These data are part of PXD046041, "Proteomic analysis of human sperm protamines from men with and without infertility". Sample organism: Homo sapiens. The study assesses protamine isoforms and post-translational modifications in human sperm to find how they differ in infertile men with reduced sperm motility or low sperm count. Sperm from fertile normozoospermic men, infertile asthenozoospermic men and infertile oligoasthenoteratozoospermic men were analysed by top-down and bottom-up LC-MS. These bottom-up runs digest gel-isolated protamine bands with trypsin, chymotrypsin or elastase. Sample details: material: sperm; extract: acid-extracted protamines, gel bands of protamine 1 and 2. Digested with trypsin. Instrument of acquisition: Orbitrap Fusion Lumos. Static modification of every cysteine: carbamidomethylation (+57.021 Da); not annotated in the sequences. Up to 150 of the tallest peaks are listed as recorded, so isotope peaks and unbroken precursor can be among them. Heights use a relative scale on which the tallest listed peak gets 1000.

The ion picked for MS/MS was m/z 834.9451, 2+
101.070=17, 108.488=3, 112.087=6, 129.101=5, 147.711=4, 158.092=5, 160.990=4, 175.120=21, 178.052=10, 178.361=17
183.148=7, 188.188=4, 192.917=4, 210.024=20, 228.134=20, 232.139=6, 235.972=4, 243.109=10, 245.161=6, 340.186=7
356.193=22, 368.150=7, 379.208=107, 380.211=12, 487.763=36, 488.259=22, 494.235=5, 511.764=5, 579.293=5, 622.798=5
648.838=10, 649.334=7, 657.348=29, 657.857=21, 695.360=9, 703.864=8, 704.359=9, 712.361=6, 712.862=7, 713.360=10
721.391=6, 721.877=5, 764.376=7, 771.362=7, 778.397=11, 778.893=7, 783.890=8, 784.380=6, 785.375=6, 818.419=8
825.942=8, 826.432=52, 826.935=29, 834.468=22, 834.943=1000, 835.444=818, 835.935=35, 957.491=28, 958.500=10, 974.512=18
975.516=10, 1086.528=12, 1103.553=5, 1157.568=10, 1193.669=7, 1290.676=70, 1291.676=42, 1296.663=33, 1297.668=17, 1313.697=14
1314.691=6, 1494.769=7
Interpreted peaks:
- 101.07: imm. Q
- 112.09: imm. R-NH3
- 158.09: y1-NH3
- 175.12: y1
- 228.13: b2
- 232.14: y2
- 243.11: int(NQ)
- 340.19: int(PIE)
- 356.19: b3
- 379.21: y3
- 380.21: y3 M+1
- 487.76: y8 2+
- 494.24: y4
- 648.84: y11-NH3 2+
- 649.33: y11-NH3 2+ M+1
- 657.35: y11 2+
- 695.36: b6
- 712.36: y12-H2O 2+
- 712.86: y12-NH3 2+
- 713.36: y12-NH3 2+ M+1
- 721.39: y12 2+
- 764.38: y6
- 778.40: y13 2+
- 778.89: y13 2+ M+1
- 825.94: precursor-H2O 2+
- 826.43: precursor-NH3 2+
- 826.94: precursor-NH3 2+ M+1
- 834.94: precursor 2+
- 835.44: precursor 2+ M+1
- 957.49: y8-NH3
- 958.50: y8-NH3 M+1
- 974.51: y8
- 975.52: y8 M+1
- 1086.53: y9-NH3
- 1103.55: y9
- 1290.68: b11
- 1291.68: b11 M+1
- 1296.66: y11-NH3
- 1297.67: y11-NH3 M+1
- 1313.70: y11
- 1314.69: y11 M+1
- 1494.77: b13
Assignment: INQPIEPLNRDFGR (confidence 99%)
Monoisotopic mass: 1667.8744 Da
Bonds covered: 10 of 13
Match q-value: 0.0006
Protein match: Cilia- and flagella-associated protein 90 (CFAP90, A4QMS7)
Position in protein: 106-119
Taxon: Homo sapiens